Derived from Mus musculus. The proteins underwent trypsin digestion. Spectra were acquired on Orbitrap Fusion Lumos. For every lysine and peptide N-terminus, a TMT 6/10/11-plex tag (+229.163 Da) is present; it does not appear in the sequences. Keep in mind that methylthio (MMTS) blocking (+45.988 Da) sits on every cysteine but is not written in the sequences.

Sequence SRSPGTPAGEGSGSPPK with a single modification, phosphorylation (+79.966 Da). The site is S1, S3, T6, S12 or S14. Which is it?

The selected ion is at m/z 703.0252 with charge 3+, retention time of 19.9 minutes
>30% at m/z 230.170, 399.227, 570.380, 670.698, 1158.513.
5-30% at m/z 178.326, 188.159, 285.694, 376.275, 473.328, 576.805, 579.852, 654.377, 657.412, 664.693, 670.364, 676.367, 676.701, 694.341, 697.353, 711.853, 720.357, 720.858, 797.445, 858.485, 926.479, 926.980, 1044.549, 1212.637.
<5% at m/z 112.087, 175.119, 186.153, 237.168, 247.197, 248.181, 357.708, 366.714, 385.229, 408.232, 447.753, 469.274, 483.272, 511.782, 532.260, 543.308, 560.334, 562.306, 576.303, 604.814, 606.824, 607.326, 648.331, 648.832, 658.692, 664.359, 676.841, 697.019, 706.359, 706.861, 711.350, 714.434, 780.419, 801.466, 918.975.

Localized to T6: SRSPGT(ph)PAGEGSGSPPK. It is T6, and not S3, that fits b5^2+ at 357.708 and b3 at 560.334. On the basis of b5^2+ at 357.708 and b3 at 560.334, the site that fits is T6, not S1. The fragment evidence, y7 at 858.485, y9 at 1044.549 and y11 at 1212.637, agrees with T6 but not with S12.

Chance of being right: 98%
Fragment assignments:
mz,ion
376.28,y1
473.33,y2
237.17,y2^2+
570.38,y3
285.69,y3^2+
657.41,y4
714.43,y5
801.47,y6
858.49,y7
1044.55,y9
1212.64,y11
606.82,y11^2+
560.33,b3
357.71,b5^2+
532.26,b8^2+
543.31,b3-NH3
797.45,b6-H3PO4
399.23,b6-H3PO4^2+
447.75,b7-H3PO4^2+
483.27,b8-H3PO4^2+
511.78,b9-H3PO4^2+
576.30,b10-H3PO4^2+
604.81,b11-H3PO4^2+
648.33,b12-H3PO4^2+
676.84,b13-H3PO4^2+
720.36,b14-H3PO4^2+
670.36,prec-H3PO4^3+
697.02,prec-H2O^3+
697.35,prec-NH3^3+
112.09,immonium R-NH3
230.17,intact tag
576.81,b10-H3PO4^2+ isotope
607.33,y11^2+ isotope
648.83,b12-H3PO4^2+ isotope
720.86,b14-H3PO4^2+ isotope